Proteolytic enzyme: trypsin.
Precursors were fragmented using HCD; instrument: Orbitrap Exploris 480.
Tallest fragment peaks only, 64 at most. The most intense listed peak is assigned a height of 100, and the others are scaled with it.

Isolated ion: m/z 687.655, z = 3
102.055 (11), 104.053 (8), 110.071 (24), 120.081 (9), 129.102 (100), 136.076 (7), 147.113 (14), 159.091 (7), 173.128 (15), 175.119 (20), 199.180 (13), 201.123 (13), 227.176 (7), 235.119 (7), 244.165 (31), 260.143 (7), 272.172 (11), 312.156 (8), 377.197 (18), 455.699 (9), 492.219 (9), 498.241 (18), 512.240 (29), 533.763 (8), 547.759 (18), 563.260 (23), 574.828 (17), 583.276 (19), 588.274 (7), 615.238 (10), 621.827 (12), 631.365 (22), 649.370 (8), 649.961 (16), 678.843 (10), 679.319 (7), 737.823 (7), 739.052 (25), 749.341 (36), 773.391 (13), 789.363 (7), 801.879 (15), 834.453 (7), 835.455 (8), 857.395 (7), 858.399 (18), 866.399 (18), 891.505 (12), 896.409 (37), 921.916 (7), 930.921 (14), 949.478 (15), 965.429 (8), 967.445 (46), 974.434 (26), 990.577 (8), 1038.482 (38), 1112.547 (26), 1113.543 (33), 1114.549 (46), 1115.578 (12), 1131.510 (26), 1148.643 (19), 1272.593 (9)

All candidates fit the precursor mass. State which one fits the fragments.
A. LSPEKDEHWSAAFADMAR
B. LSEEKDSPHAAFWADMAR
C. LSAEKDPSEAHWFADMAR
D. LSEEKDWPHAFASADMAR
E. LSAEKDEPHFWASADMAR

LSEEKDSPHAAFWADMAR, listed as B. Matches (b and y ions) = 7 for A, 20 for B, 9 for C, 10 for D and 7 for E.

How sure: very high
Assignments: y8 (967.445), y9 (1038.482), y7 (896.409), y6 (749.341), b9^2 (512.240), y17^2 (974.434), imm(H) (110.071), y5 (563.260), y1 (175.119), b11^2 (583.276), y15^2 (866.399), y3 (377.197), b10^2 (547.759), y17^3 (649.961), a2 (173.128), y14^2 (801.879), y16^2 (930.921), b2 (201.123), imm(E) (102.055), y4 (492.219), imm(F) (120.081), y11 (1272.593), b3-H2O (312.156), imm(M) (104.053), y17-H2O^2 (965.429), y10^2 (588.274), internal PH (235.119), y13^2 (737.823), y15-H2O^2 (857.395), b7 (789.363), imm(W) (159.091), y16-H2O^2 (921.916)